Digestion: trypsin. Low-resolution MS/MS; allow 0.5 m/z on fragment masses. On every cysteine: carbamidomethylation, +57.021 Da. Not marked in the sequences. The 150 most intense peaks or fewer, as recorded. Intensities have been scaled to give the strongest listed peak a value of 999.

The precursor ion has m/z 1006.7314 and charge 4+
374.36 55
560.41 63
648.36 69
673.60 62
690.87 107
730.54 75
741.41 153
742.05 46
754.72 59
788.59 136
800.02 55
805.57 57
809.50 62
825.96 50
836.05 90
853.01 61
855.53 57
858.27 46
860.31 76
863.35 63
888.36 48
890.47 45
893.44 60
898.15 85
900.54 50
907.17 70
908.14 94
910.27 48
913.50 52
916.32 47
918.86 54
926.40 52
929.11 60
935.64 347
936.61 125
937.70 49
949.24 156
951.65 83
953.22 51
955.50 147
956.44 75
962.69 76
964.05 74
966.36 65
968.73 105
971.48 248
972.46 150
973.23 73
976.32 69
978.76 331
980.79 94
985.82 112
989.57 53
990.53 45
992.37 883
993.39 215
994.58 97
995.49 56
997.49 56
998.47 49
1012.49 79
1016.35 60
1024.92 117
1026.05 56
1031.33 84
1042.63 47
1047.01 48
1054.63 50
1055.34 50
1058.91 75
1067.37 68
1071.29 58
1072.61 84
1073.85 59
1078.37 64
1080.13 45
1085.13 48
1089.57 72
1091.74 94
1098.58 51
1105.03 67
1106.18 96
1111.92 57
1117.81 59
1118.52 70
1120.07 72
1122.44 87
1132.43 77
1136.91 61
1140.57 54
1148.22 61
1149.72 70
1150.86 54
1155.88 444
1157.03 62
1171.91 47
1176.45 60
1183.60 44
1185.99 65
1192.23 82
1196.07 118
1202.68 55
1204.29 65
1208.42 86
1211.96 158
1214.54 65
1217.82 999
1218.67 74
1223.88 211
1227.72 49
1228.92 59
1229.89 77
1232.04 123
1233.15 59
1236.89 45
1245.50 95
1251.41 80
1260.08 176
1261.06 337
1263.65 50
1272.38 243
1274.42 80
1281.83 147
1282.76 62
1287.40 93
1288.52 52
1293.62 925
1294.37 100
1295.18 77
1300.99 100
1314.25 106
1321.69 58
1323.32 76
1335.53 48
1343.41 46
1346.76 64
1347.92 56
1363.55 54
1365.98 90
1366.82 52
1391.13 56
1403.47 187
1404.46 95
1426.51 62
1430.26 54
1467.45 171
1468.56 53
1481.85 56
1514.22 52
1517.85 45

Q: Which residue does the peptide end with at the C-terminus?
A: It is lysine (K).

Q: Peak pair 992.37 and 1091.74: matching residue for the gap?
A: A gap of 99.37 fits valine (V), residue mass 99.07.

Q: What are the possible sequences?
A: WVHPEIDNPEYTPDSNLYKYDDIGAVGFDLWQVK
Reliability: 99%
Competing matches: n/a

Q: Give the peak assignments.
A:
b10 or b31^3	1217.82
b33^3	1293.62
y8	992.37
b30^3	1155.88
y7	935.64
b25^3	978.76
y22^2	1272.38
y8 isotope	993.39
y21^2	1223.88
b23^2	1403.47
b25^2	1467.45
b12^2	741.41
y6	788.59
y7 isotope	936.61
b20^2	1232.04
b11^2	690.87
y9	1091.74
y4	560.41
y5	673.60
b12	1481.85
y3	374.36